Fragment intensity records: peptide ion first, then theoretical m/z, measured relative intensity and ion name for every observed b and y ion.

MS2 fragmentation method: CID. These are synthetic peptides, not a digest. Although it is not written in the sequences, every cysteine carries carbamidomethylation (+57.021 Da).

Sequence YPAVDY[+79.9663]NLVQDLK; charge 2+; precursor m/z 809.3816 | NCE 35
(260.197, 160) = y(2)
(261.123, 100) = b(2)
(332.160, 150) = b(3)
(358.221, 20) = y(6)++
(375.224, 130) = y(3)
(431.229, 100) = b(4)
(503.282, 250) = y(4)
(536.757, 20) = y(8)++
(546.256, 130) = b(5)
(594.271, 30) = y(9)++
(602.351, 210) = y(5)
(643.805, 30) = y(10)++
(715.435, 120) = y(6)
(727.850, 999) = y(12)++
(789.286, 70) = b(6)
(829.478, 150) = y(7)
(903.328, 70) = b(7)
(1016.412, 160) = b(8)
(1072.507, 350) = y(8)
(1115.481, 270) = b(9)
(1187.534, 859) = y(9)
(1243.539, 120) = b(10)
(1286.603, 450) = y(10)
(1357.640, 360) = y(11)
(1358.566, 549) = b(11)
(1454.693, 30) = y(12)
(1471.651, 80) = b(12)

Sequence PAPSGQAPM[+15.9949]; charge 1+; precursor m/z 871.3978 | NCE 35
(263.106, 60) = y(2)
(334.143, 30) = y(3)
(353.182, 20) = b(4)
(462.202, 10) = y(4)
(519.223, 20) = y(5)
(538.262, 160) = b(6)
(609.299, 919) = b(7)
(703.308, 999) = y(7)
(706.352, 60) = b(8)
(774.345, 30) = y(8)

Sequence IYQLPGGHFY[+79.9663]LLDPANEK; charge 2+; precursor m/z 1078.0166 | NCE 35
(390.198, 30) = y(3)
(405.213, 110) = b(3)
(461.235, 20) = y(4)
(518.297, 40) = b(4)
(558.288, 999) = y(5)
(615.350, 20) = b(5)
(645.294, 20) = y(10)++
(673.315, 70) = y(6)
(729.393, 20) = b(7)
(770.845, 40) = y(13)++
(786.399, 60) = y(7)
(819.372, 480) = y(14)++
(847.903, 30) = b(14)++
(866.452, 50) = b(8)
(875.914, 160) = y(15)++
(883.421, 10) = b(15)++
(899.483, 60) = y(8)
(940.443, 50) = b(16)++
(1004.964, 130) = b(17)++
(1013.520, 90) = b(9)
(1021.475, 90) = y(17)++
(1142.513, 60) = y(9)
(1256.550, 50) = b(10)
(1289.581, 90) = y(10)
(1369.634, 60) = b(11)
(1426.640, 10) = y(11)
(1482.718, 120) = b(12)
(1483.662, 140) = y(12)
(1540.683, 90) = y(13)
(1597.745, 809) = b(13)
(1637.736, 260) = y(14)
(1765.835, 20) = b(15)

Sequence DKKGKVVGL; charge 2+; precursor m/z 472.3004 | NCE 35
(189.123, 40) = y(2)
(244.129, 70) = b(2)
(288.192, 30) = y(3)
(350.739, 40) = y(7)++
(372.224, 30) = b(3)
(378.242, 150) = b(7)++
(406.753, 160) = b(8)++
(414.787, 999) = y(8)++
(515.355, 10) = y(5)
(557.341, 30) = b(5)
(572.377, 230) = y(6)
(656.409, 40) = b(6)
(700.472, 390) = y(7)
(755.477, 50) = b(7)

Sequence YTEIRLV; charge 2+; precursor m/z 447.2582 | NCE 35
(231.170, 20) = y(2)
(265.118, 400) = b(2)
(365.727, 30) = y(6)++
(387.271, 140) = y(3)
(388.719, 100) = b(6)++
(394.161, 60) = b(3)
(500.355, 240) = y(4)
(507.245, 40) = b(4)
(629.398, 999) = y(5)
(663.346, 40) = b(5)
(730.446, 130) = y(6)
(776.430, 60) = b(6)

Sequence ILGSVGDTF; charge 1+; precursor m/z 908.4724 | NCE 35
(267.134, 10) = y(2)
(284.197, 30) = b(3)
(371.229, 20) = b(4)
(382.161, 20) = y(3)
(439.182, 20) = y(4)
(470.297, 230) = b(5)
(527.319, 30) = b(6)
(538.251, 290) = y(5)
(625.283, 100) = y(6)
(642.346, 430) = b(7)
(682.304, 470) = y(7)
(743.393, 999) = b(8)
(795.388, 90) = y(8)

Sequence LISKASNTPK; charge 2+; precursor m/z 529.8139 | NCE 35
(227.175, 160) = b(2)
(244.166, 390) = y(2)
(300.689, 30) = b(6)++
(314.207, 50) = b(3)
(345.213, 30) = y(3)
(373.214, 60) = y(7)++
(408.235, 30) = b(8)++
(416.730, 999) = y(8)++
(442.302, 80) = b(4)
(456.761, 40) = b(9)++
(459.256, 30) = y(4)
(473.272, 200) = y(9)++
(513.340, 110) = b(5)
(546.288, 160) = y(5)
(600.372, 30) = b(6)
(617.325, 509) = y(6)
(714.414, 30) = b(7)
(745.420, 140) = y(7)
(815.462, 130) = b(8)
(832.452, 769) = y(8)
(912.515, 50) = b(9)

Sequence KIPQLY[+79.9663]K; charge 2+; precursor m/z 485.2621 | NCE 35
(242.186, 120) = b(2)
(339.239, 10) = b(3)
(364.673, 180) = y(5)++
(390.142, 30) = y(2)
(421.215, 40) = y(6)++
(467.298, 80) = b(4)
(503.227, 30) = y(3)
(580.382, 20) = b(5)
(728.338, 999) = y(5)
(823.411, 30) = b(6)
(841.422, 110) = y(6)

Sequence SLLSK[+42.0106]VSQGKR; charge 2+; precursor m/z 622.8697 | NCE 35
(175.119, 20) = y(1)
(201.123, 90) = b(2)
(286.176, 10) = b(5)++
(303.214, 40) = y(2)
(314.207, 60) = b(3)
(360.235, 170) = y(3)
(401.239, 50) = b(4)
(422.754, 160) = y(7)++
(466.270, 480) = y(8)++
(471.766, 40) = b(9)++
(488.294, 150) = y(4)
(522.812, 999) = y(9)++
(535.814, 60) = b(10)++
(571.345, 70) = b(5)
(575.326, 819) = y(5)
(579.354, 70) = y(10)++
(670.413, 100) = b(6)
(674.394, 659) = y(6)
(757.445, 40) = b(7)
(844.500, 250) = y(7)
(885.504, 40) = b(8)
(931.532, 599) = y(8)
(942.525, 40) = b(9)
(1044.616, 190) = y(9)
(1070.620, 70) = b(10)

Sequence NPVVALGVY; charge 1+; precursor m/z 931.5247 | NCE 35
(311.171, 20) = b(3)
(410.240, 40) = b(4)
(481.277, 90) = b(5)
(522.292, 20) = y(5)
(594.361, 160) = b(6)
(621.361, 50) = y(6)
(651.382, 220) = b(7)
(750.451, 999) = b(8)
(817.482, 20) = y(8)

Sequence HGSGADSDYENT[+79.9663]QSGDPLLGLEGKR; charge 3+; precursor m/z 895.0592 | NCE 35
(282.120, 30) = b(3)
(301.685, 30) = y(5)++
(330.195, 20) = y(6)++
(339.141, 30) = b(4)
(360.235, 120) = y(3)
(364.136, 30) = b(8)++
(386.737, 70) = y(7)++
(410.178, 90) = b(5)
(443.279, 50) = y(8)++
(445.667, 30) = b(9)++
(489.278, 120) = y(4)
(491.806, 999) = y(9)++
(510.189, 30) = b(10)++
(525.205, 110) = b(6)
(549.319, 50) = y(10)++
(567.210, 50) = b(11)++
(577.830, 60) = y(11)++
(602.362, 120) = y(5)
(612.237, 100) = b(7)
(621.346, 200) = y(12)++
(657.717, 50) = b(12)++
(659.383, 440) = y(6)
(685.375, 160) = y(13)++
(721.746, 50) = b(13)++
(727.264, 380) = b(8)
(765.262, 110) = b(14)++
(772.468, 450) = y(7)
(775.882, 80) = y(14)++
(793.773, 180) = b(15)++
(832.904, 509) = y(15)++
(851.287, 729) = b(16)++
(885.552, 729) = y(8)
(956.355, 70) = b(18)++
(978.957, 230) = y(17)++
(982.604, 450) = y(9)
(1012.897, 40) = b(19)++
(1019.370, 190) = b(10)
(1036.470, 40) = y(18)++
(1041.408, 270) = b(20)++
(1079.986, 140) = y(19)++
(1097.631, 70) = y(10)
(1133.413, 190) = b(11)
(1137.500, 80) = y(20)++
(1154.653, 150) = y(11)
(1162.471, 60) = b(22)++
(1173.018, 110) = y(21)++
(1190.982, 50) = b(23)++
(1201.529, 130) = y(22)++
(1241.685, 120) = y(12)
(1245.045, 80) = y(23)++
(1255.029, 30) = b(24)++
(1273.556, 170) = y(24)++
(1369.743, 40) = y(13)
(1442.486, 20) = b(13)
(1529.518, 50) = b(14)
(1550.757, 20) = y(14)
(1586.539, 30) = b(15)
(1701.566, 200) = b(16)

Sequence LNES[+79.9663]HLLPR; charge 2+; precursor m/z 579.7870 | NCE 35
(175.119, 110) = y(1)
(228.134, 80) = b(2)
(249.674, 20) = y(4)++
(272.172, 999) = y(2)
(318.203, 130) = y(5)++
(331.121, 40) = b(5)++
(357.177, 140) = b(3)
(385.256, 440) = y(3)
(444.205, 120) = b(7)++
(466.223, 140) = y(7)++
(492.731, 80) = b(8)++
(498.340, 210) = y(4)
(523.245, 230) = y(8)++
(524.175, 260) = b(4)
(635.399, 100) = y(5)
(661.234, 40) = b(5)
(774.318, 150) = b(6)
(802.397, 120) = y(6)
(887.402, 649) = b(7)
(931.440, 60) = y(7)
(984.455, 30) = b(8)

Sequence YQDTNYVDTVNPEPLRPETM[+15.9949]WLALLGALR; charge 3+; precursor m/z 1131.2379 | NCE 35
(407.156, 20) = b(3)
(416.262, 20) = y(4)
(529.346, 10) = y(5)
(622.247, 20) = b(5)
(642.430, 20) = y(6)
(713.467, 50) = y(7)
(743.908, 20) = y(13)++
(785.310, 50) = b(6)
(821.958, 130) = y(14)++
(826.551, 20) = y(8)
(884.378, 60) = b(7)
(927.027, 410) = y(16)++
(953.453, 40) = b(16)++
(991.548, 50) = y(17)++
(999.405, 40) = b(8)
(1001.979, 20) = b(17)++
(1012.630, 30) = y(9)
(1040.075, 879) = y(18)++
(1066.500, 60) = b(18)++
(1097.096, 999) = y(19)++
(1100.453, 50) = b(9)
(1117.024, 10) = b(19)++
(1146.630, 110) = y(20)++
(1159.666, 10) = y(10)
(1197.154, 290) = y(21)++
(1199.521, 70) = b(10)
(1254.668, 629) = y(22)++
(1260.713, 20) = y(11)
(1304.202, 490) = y(23)++
(1313.564, 70) = b(11)
(1340.123, 10) = b(22)++
(1375.642, 10) = b(23)++
(1385.734, 230) = y(24)++
(1410.617, 40) = b(12)
(1442.755, 140) = y(25)++
(1486.809, 90) = y(13)
(1488.726, 50) = b(25)++
(1493.279, 140) = y(26)++
(1539.660, 40) = b(13)
(1550.792, 310) = y(27)++
(1552.755, 30) = b(27)++
(1749.797, 20) = b(15)

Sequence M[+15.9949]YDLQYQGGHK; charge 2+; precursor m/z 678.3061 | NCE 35
(284.172, 75) = y(2)
(311.106, 350) = b(2)
(341.193, 75) = y(3)
(398.215, 425) = y(4)
(409.201, 25) = y(7)++
(426.133, 749) = b(3)
(465.743, 100) = y(8)++
(523.257, 200) = y(9)++
(526.273, 300) = y(5)
(539.217, 350) = b(4)
(605.253, 125) = b(10)++
(667.276, 275) = b(5)
(689.337, 999) = y(6)
(817.395, 699) = y(7)
(830.339, 175) = b(6)
(930.479, 774) = y(8)
(958.398, 125) = b(7)
(1015.419, 25) = b(8)
(1045.506, 699) = y(9)
(1072.440, 25) = b(9)
(1208.569, 75) = y(10)
(1209.499, 225) = b(10)